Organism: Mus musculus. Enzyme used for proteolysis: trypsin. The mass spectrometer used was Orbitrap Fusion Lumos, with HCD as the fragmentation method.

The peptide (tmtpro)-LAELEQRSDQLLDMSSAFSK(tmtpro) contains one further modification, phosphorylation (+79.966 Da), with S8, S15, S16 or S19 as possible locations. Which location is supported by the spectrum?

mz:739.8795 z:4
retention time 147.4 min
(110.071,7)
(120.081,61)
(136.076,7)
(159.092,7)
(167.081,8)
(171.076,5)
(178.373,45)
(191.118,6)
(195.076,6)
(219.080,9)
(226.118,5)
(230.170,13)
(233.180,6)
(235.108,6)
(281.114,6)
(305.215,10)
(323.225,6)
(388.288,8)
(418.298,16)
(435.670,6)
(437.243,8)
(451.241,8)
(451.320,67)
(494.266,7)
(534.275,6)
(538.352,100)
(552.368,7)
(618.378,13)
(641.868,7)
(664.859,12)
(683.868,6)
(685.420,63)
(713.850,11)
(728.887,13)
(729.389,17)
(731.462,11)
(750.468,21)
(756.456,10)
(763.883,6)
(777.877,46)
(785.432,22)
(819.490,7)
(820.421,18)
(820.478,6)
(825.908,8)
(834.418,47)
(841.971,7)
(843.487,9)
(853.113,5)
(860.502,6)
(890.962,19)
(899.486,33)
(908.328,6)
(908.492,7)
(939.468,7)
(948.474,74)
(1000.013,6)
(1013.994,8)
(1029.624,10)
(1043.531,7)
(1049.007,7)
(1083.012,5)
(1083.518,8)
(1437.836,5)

Assigned site S8: (tmtpro)-LAELEQRS(ph)DQLLDMSSAFSK(tmtpro). Agreement with b10²⁺ at 777.877, b11²⁺ at 834.418 and b13²⁺ at 948.474 is found for S8 but not for S15. Modification at S8 explains b10²⁺ at 777.877, b11²⁺ at 834.418 and b13²⁺ at 948.474; modification at S16 does not. The ion evidence from y2 at 538.352, y3 at 685.420 and b13²⁺ at 948.474 matches a modified S8 and not a modification on S19.

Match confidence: high
Annotation:
* 120.081 = imm. F
* 219.080 = internal-MS
* 235.108 = internal-FS
* 305.215 = whole tag
* 418.298 = b1
* 451.320 = y1
* 538.352 = y2
* 618.378 = b3
* 664.859 = b9-H3PO4²⁺
* 685.420 = y3
* 713.850 = b9²⁺
* 728.887 = b10-H3PO4²⁺
* 729.389 = b10-H3PO4²⁺ 13C
* 731.462 = b4
* 756.456 = y4
* 777.877 = b10²⁺
* 785.432 = b11-H3PO4²⁺
* 825.908 = b11-NH3²⁺
* 834.418 = b11²⁺
* 841.971 = b12-H3PO4²⁺
* 843.487 = y5
* 860.502 = b5
* 890.962 = b12²⁺
* 899.486 = b13-H3PO4²⁺
* 939.468 = b13-H2O²⁺
* 948.474 = b13²⁺
* 1000.013 = y15-H3PO4²⁺
* 1013.994 = b14²⁺
* 1049.007 = y15²⁺